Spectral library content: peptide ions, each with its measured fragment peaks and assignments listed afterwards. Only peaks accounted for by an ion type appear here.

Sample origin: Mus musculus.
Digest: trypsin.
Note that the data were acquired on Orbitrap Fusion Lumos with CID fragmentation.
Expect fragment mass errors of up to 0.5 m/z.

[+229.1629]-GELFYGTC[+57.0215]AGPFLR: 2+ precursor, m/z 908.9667
* (388.24,16.80) (a2)
* (416.36,43.67) (b2)
* (501.38,11.20) (a3)
* (529.22,51.82) (b3)
* (572.20,13.95) (y5-NH3)
* (589.16,23.64) (y5)
* (660.26,16.05) (y6)
* (676.32,61.15) (b4)
* (677.29,9.41) (b4 isotope)
* (811.34,16.79) (a5)
* (820.36,19.44) (y7)
* (839.36,40.18) (b5)
* (878.36,13.41) (b6-H2O)
* (896.46,26.14) (b6)
* (899.97,100.00) (precursor-H2O++)
* (997.57,12.42) (b7)
* (1141.40,74.97) (y10)
* (1142.35,8.25) (y10 isotope)
* (1157.49,15.27) (b8)
* (1200.51,12.20) (a9)
* (1228.58,39.58) (b9)
* (1285.50,47.42) (b10)
* (1288.47,61.55) (y11)
* (1642.86,13.71) (b13)
Reliability: secure, 99%

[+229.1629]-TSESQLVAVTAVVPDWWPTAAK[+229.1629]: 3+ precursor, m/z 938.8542
* (376.15,3.19) (y1)
* (447.36,3.07) (y2)
* (487.93,11.01) (b7++)
* (523.44,12.93) (b8++)
* (572.98,16.83) (b9++)
* (623.52,11.23) (b10++)
* (659.09,17.82) (b11++)
* (700.52,8.64) (y10++)
* (708.63,100.00) (b12++)
* (716.36,21.71) (y5)
* (717.34,9.28) (y5 isotope)
* (758.17,87.34) (b13++)
* (875.34,2.80) (b6)
* (876.41,1.31) (b6 isotope)
* (902.41,12.63) (y6)
* (903.49,6.43) (y6 isotope)
* (921.50,4.10) (y15++)
* (974.40,4.74) (b7)
* (975.30,2.28) (b7 isotope)
* (1050.37,12.67) (b17++)
* (1300.68,61.96) (y9)
* (1399.79,4.95) (y10)
* (1415.86,5.15) (b12)
* (1416.73,4.51) (b12 isotope)
* (1514.90,11.30) (b13)
* (1515.92,11.38) (b13 isotope)
Reliability: secure, 99%

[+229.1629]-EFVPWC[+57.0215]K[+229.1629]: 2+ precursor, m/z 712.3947
* (359.26,13.27) (b1)
* (376.33,25.63) (y1)
* (506.27,35.89) (b2)
* (536.28,7.70) (y2)
* (577.36,17.43) (a3)
* (605.35,69.82) (b3)
* (606.38,9.36) (b3 isotope)
* (703.47,33.01) (precursor-H2O++)
* (819.35,100.00) (y4)
* (820.47,11.25) (y4 isotope)
* (918.62,15.08) (y5)
* (1048.53,6.88) (b6)
* (1065.69,11.87) (y6)
Reliability: probable, 85%

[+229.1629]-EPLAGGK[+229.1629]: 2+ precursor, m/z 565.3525
* (331.27,20.03) (a1)
* (359.24,54.05) (b1)
* (360.10,3.63) (b1 isotope)
* (376.29,8.42) (y1)
* (377.31,3.00) (y1 isotope)
* (386.30,2.57) (y6++)
* (433.46,3.26) (y2)
* (456.42,3.77) (b2)
* (473.34,2.55) (y3-NH3)
* (490.27,13.67) (y3)
* (541.37,3.26) (a3)
* (561.41,4.31) (y4)
* (640.28,6.32) (b4)
* (641.33,2.41) (b4 isotope)
* (771.61,100.00) (y6)
Reliability: secure, 99%

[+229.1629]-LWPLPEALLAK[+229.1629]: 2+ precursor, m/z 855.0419
* (315.25,8.29) (a1)
* (343.32,24.15) (b1)
* (376.31,15.12) (y1)
* (447.36,8.63) (y2)
* (501.31,12.63) (a2)
* (529.30,41.55) (b2)
* (560.36,8.79) (y3)
* (626.33,5.93) (b3)
* (739.41,20.85) (b4)
* (744.42,8.47) (y5)
* (845.93,19.24) (precursor-H2O++)
* (965.61,7.82) (b6)
* (970.56,40.11) (y7)
* (1083.74,6.26) (y8)
* (1149.63,4.19) (b8)
* (1180.84,100.00) (y9)
* (1262.68,5.85) (b9)
* (1333.78,5.00) (b10)
* (1366.89,22.86) (y10)
Reliability: secure, 99%

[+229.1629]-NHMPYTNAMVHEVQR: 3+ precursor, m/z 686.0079
* (334.97,11.57) (y5++)
* (344.26,6.34) (b1)
* (402.32,6.85) (y3)
* (403.28,2.08) (y3 isotope)
* (437.06,9.14) (b5++)
* (453.29,3.00) (a2)
* (481.27,14.01) (b2)
* (482.26,3.28) (b2 isotope)
* (485.37,4.98) (y8++)
* (513.29,2.30) (y4-H2O)
* (531.24,15.01) (y4)
* (532.27,5.27) (y4 isotope)
* (542.34,3.69) (y9++)
* (544.31,17.16) (b7++)
* (580.04,100.00) (b8++)
* (612.34,39.43) (b3)
* (613.40,9.77) (b3 isotope)
* (645.55,19.63) (b9++)
* (668.38,46.12) (y5)
* (669.45,14.44) (y5 isotope)
* (674.64,15.03) (y11++)
* (723.14,24.13) (y12++)
* (767.35,22.41) (y6)
* (768.38,11.32) (y6 isotope)
* (828.23,12.37) (b12++)
* (898.47,19.18) (y7)
* (899.46,11.63) (y7 isotope)
* (969.46,5.09) (y8)
* (1083.54,4.34) (y9)
* (1087.46,1.98) (b7)
* (1158.56,2.69) (b8)
* (1184.57,3.52) (y10)
* (1388.69,3.25) (b10)
Reliability: secure, 99%